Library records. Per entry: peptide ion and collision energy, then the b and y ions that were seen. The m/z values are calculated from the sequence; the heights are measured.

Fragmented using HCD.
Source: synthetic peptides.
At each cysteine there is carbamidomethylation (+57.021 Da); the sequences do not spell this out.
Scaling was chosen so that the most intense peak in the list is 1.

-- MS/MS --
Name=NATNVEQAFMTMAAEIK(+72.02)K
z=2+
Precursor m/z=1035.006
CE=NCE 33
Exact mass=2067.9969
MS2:
147.113=0.15 y1, 186.087=0.68 b2, 287.135=0.32 b3, 347.229=1.00 y2,
401.178=0.31 b4, 460.313=0.44 y3, 500.246=0.57 b5, 589.356=0.45 y4,
629.289=0.06 b6, 660.393=0.44 y5, 731.430=0.49 y6, 757.348=0.06 b7,
828.385=0.12 b8, 862.470=0.36 y7, 963.518=0.45 y8, 975.453=0.06 b9,
1094.558=0.58 y9, 1207.541=0.04 b11, 1241.627=0.63 y10, 1312.664=0.51 y11,
1440.723=0.22 y12, 1569.765=0.49 y13, 1668.833=0.09 y14, 1782.876=0.05 y15

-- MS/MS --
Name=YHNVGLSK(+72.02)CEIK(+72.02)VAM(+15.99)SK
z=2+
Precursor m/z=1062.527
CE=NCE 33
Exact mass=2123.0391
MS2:
147.113=0.07 y1, 234.145=0.12 y2, 301.130=1.00 b2, 381.180=0.15 y3,
415.172=0.53 b3, 452.217=0.23 y4, 486.251=0.10 b8^2, 514.241=0.17 b4,
551.286=0.10 y5, 571.262=0.08 b5, 684.346=0.17 b6, 751.402=0.14 y6,
864.486=0.04 y7, 971.495=0.05 b8

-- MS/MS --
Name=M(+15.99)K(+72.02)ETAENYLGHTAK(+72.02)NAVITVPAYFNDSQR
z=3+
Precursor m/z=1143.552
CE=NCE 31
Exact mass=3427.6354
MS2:
175.119=0.08 y1, 303.178=0.01 y2, 348.159=0.23 b2, 390.210=0.04 y3,
477.201=0.18 b3, 505.237=0.01 y4, 549.254=0.24 y9^2, 578.249=0.05 b4,
598.788=0.06 y10^2, 619.279=0.09 y5, 649.286=0.02 b5, 681.803=0.03 b11^2,
732.327=0.01 b12^2, 755.388=0.01 y13^2, 766.348=0.04 y6, 767.846=0.01 b13^2,
778.329=0.01 b6, 867.904=0.03 b14^2, 892.372=0.02 b7, 924.925=0.21 b15^2,
929.411=0.04 y7, 947.987=0.04 y16^2, 960.444=0.24 b16^2, 1000.448=0.06 y8,
1009.978=0.15 b17^2, 1055.435=0.03 b8, 1097.501=1.00 y9, 1117.044=0.05 b19^2,
1166.578=0.01 b20^2, 1168.519=0.02 b9, 1196.569=0.11 y10, 1225.541=0.01 b10,
1297.617=0.27 y11, 1362.599=0.01 b11, 1390.686=0.04 y24^2, 1410.701=0.12 y12,
1509.770=0.04 y13, 1580.807=0.03 y14, 1734.800=0.01 b14, 1966.003=0.01 y17

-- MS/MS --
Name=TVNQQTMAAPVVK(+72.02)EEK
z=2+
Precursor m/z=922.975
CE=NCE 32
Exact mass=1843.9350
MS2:
147.113=0.08 y1, 201.123=0.18 b2, 276.155=0.07 y2, 315.166=0.11 b3,
405.198=0.19 y3, 443.225=0.14 b4, 571.283=0.08 b5, 605.314=0.35 y4,
672.331=0.04 b6, 704.383=0.26 y5, 803.372=0.02 b7, 900.504=1.00 y7,
945.446=0.04 b9, 971.541=0.51 y8, 1042.578=0.48 y9, 1141.567=0.02 b11,
1173.618=0.27 y10, 1274.666=0.33 y11, 1402.725=0.05 y12, 1530.783=0.01 y13

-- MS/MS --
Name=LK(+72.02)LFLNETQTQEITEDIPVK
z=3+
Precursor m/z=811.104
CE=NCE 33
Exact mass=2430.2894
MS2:
147.113=0.27 y1, 246.181=0.07 y2, 314.207=0.57 b2, 343.234=1.00 y3,
427.292=0.35 b3, 456.318=0.22 y4, 465.768=0.03 b7^2, 571.345=0.13 y5,
574.360=0.20 b4, 687.444=0.10 b5, 700.388=0.15 y6, 801.435=0.29 y7,
866.462=0.03 b14^2, 914.519=0.24 y8, 930.529=0.11 b7, 1043.562=0.23 y9,
1159.636=0.06 b9, 1171.620=0.13 y10, 1272.668=0.17 y11, 1501.774=0.05 y13

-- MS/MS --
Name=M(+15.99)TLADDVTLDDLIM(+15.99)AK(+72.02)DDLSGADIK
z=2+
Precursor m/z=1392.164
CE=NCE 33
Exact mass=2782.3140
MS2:
147.113=0.19 y1, 249.090=1.00 b2, 260.197=0.22 y2, 362.174=0.41 b3,
375.224=0.13 y3, 433.212=0.21 b4, 503.282=0.28 y5, 548.238=0.15 b5,
590.314=0.44 y6, 663.265=0.17 b6, 703.398=0.26 y7, 818.425=0.26 y8,
933.452=0.29 y9, 1133.568=0.16 y10, 1204.606=0.36 y11, 1351.641=0.23 y12

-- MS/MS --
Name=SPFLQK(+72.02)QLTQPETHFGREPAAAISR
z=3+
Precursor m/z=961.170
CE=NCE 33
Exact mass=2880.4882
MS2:
175.119=0.34 y1, 185.092=0.37 b2, 262.151=0.05 y2, 332.160=0.66 b3,
343.203=0.06 y7^2, 375.235=0.07 y3, 445.245=0.28 b4, 573.303=0.14 b5,
656.349=0.10 y12^2, 685.399=0.26 y7, 706.873=0.26 y13^2, 773.419=0.11 b6,
814.442=0.08 y8, 819.921=0.86 y15^2, 883.950=0.26 y16^2, 901.478=0.06 b7,
934.474=0.89 y17^2, 991.016=0.63 y18^2, 1055.045=0.95 y19^2, 1155.104=1.00 y20^2,
1219.133=0.67 y21^2, 1275.675=0.34 y22^2, 1349.209=0.28 y23^2

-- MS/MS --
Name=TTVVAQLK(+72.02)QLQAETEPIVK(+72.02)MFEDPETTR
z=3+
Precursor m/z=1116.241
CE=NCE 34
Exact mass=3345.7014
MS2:
175.119=0.43 y1, 302.171=0.13 b3, 401.239=0.10 b4, 603.310=1.00 y5,
663.306=0.44 y10^2, 713.419=0.10 b7, 718.337=0.14 y6, 847.379=0.09 y7,
994.448=0.27 y8, 1041.594=0.07 b9, 1125.488=0.24 y9, 1154.678=0.09 b10,
1325.604=0.15 y10, 1424.673=0.15 y11, 1634.809=0.15 y13

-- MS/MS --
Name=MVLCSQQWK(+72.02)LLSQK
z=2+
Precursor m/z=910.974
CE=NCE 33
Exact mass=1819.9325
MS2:
147.113=0.22 y1, 231.116=1.00 b2, 275.171=0.12 y2, 344.200=0.22 b3,
362.203=0.78 y3, 475.287=0.47 y4, 588.372=0.50 y5, 788.488=0.37 y6,
974.567=0.34 y7, 1102.625=0.17 y8, 1230.684=0.11 y9, 1317.716=0.37 y10

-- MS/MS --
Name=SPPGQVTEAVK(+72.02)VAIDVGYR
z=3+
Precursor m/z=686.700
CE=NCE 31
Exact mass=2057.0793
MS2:
175.119=0.58 y1, 185.092=0.07 b2, 305.153=0.03 y5^2, 338.182=0.03 y2,
339.166=0.08 b4, 395.204=0.34 y3, 467.225=0.05 b5, 494.272=0.76 y4,
566.293=0.10 b6, 583.806=0.51 b11^2, 609.299=0.31 y5, 633.340=0.01 b12^2,
667.341=0.07 b7, 668.859=0.03 b13^2, 722.383=1.00 y6, 793.420=0.80 y7,
796.384=0.09 b8, 867.421=0.30 b9, 892.489=0.74 y8, 966.489=0.62 b10,
1092.605=0.26 y9, 1166.605=0.08 b11, 1191.673=0.07 y10, 1262.710=0.02 y11,
1336.711=0.07 b13, 1449.795=0.02 b14